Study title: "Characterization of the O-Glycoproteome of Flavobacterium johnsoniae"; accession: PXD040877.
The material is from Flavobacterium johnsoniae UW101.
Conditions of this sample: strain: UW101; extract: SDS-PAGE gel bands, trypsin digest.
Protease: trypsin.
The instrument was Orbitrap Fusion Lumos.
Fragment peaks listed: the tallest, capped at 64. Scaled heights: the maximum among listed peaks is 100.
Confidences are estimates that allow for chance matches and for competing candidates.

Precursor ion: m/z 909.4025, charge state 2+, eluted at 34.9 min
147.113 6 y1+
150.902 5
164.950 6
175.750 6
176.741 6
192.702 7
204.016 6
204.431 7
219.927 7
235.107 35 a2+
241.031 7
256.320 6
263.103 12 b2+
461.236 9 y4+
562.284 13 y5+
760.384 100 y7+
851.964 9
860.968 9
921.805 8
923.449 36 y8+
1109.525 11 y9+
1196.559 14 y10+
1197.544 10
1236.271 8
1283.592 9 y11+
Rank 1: DFTGNSSWYPTTQADK
How sure: very strong, 99%
PTMs: none | Calculated monoisotopic mass: 1816.7904 Da | Error: +0.0 ppm | Cleavages seen: 9 of 15 | Measured neutral mass: 1816.790 Da | Order not shown by the fragments: D1-F2, T3-N5, P10-T11, Q13-D15